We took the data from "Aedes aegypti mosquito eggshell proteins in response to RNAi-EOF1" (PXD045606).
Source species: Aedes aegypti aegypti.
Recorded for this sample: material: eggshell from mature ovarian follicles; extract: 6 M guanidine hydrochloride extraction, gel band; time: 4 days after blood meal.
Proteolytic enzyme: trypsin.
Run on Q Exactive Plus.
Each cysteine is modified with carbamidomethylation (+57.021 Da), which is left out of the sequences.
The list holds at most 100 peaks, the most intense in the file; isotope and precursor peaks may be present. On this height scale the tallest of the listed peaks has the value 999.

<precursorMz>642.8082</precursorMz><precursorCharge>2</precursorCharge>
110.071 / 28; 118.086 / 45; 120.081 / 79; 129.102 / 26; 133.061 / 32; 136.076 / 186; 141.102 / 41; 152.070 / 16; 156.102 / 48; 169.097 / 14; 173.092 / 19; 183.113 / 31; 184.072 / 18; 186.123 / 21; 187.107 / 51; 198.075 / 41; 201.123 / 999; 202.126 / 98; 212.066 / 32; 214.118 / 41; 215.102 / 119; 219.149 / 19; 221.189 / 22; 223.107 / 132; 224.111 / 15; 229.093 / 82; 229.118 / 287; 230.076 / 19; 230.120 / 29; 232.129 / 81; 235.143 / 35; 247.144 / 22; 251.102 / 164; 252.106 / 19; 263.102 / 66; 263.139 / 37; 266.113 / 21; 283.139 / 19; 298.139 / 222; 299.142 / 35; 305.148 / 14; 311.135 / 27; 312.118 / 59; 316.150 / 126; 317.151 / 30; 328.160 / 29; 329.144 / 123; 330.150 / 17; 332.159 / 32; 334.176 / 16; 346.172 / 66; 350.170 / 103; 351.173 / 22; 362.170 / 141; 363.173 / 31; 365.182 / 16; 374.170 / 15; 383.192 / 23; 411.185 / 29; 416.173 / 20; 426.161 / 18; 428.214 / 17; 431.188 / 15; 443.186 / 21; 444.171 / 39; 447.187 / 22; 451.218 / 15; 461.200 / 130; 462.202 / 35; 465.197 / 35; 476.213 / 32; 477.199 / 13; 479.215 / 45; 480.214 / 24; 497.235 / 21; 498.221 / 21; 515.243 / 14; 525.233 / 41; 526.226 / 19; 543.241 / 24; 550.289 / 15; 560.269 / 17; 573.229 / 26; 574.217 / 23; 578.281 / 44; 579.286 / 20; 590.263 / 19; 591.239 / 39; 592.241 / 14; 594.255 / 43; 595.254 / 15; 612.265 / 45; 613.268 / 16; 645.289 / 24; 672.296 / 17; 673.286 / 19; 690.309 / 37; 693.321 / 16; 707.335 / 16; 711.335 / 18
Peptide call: DISYVFDVNNV (prob. 0.99)
Modified residues: none; Precursor error: -1.2 ppm; Matched intensity: 77%; Bond coverage: 8 of 10; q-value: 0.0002; From protein: AAEL014431-PA (AaeL_AAEL014431, Q16GC1); Residues: 258-268; Measured neutral mass: 1283.602 Da
Interpreted peaks: 118.09 is y1, 120.08 is imm F, 136.08 is imm Y, 201.12 is a2, 202.13 is a2 iso1, 214.12 is y2-H2O, 215.10 is y2-NH3, 219.15 is internal VF-CO, 223.11 is internal SY-CO, 224.11 is internal SY-CO iso1, 229.09 is internal NN, 229.12 is b2, 230.12 is b2 iso1, 232.13 is y2, 235.14 is internal YV-CO, 247.14 is internal VF, 251.10 is internal SY, 252.11 is internal SY iso1, 263.10 is internal FD, 263.14 is internal YV, 298.14 is b3-H2O, 299.14 is b3-H2O iso1, 316.15 is b3, 317.15 is b3 iso1, 328.16 is y3-H2O, 329.14 is y3-NH3, 330.15 is y3-NH3 iso1, 332.16 is internal SYV-H2O, 346.17 is y3, 350.17 is internal SYV, 351.17 is internal SYV iso1, 362.17 is internal VFD, 363.17 is internal VFD iso1, 428.21 is y4-NH3, 443.19 is internal DVNN, 451.22 is a4, 461.20 is b4-H2O, 462.20 is b4-H2O iso1, 476.21 is internal FDVN, 479.22 is b4, 480.21 is b4 iso1, 497.24 is internal SYVF, 525.23 is internal YVFD, 543.24 is y5-NH3, 550.29 is a5, 560.27 is y5, 578.28 is b5, 579.29 is b5 iso1, 690.31 is y6-NH3, 707.34 is y6